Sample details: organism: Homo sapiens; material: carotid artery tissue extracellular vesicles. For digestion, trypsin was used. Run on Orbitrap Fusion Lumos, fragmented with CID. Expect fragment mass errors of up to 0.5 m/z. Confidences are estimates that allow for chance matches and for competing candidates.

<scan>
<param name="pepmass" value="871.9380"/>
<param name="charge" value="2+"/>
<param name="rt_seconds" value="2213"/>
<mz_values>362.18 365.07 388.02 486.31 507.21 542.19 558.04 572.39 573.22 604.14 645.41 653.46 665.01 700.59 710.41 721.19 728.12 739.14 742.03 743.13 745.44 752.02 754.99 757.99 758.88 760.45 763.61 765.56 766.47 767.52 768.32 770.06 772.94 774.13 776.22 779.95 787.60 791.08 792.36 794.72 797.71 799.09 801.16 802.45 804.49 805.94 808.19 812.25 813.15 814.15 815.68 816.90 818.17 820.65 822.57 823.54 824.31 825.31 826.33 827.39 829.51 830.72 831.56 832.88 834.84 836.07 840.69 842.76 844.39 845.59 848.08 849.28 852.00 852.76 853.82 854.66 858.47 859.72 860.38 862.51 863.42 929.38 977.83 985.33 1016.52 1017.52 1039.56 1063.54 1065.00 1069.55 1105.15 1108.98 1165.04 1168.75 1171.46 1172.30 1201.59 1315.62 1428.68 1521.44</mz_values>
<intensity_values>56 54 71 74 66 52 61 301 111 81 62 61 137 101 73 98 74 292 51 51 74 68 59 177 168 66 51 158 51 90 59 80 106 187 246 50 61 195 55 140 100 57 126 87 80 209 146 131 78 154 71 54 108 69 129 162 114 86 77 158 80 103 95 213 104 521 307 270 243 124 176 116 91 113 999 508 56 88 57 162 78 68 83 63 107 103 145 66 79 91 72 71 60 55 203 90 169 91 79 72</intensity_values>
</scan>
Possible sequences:
1. NLSNLGQSQNDPLNTK, probability 90%
Molecular formula: C71H119N23O28 | Theoretical neutral mass: 1741.8595 Da | Bonds covered: 7 of 15 | Protein's organism: Hathewaya histolytica | Observed mass: 1741.861 Da | Order not shown by the fragments: N1-S3, N4-L5, G6-Q7, N10-D11, P12-L13, N14-K16
Assigned peaks: 362.18 (y3), 542.19 (b5), 572.39 (y5), 573.22 (y5 isotope), 710.41 (b7-NH3), 801.16 (y7), 929.38 (y8), 1016.52 (y9), 1039.56 (b10-NH3), 1171.46 (b11), 1172.30 (b11 isotope), 1201.59 (y11), 1428.68 (y13)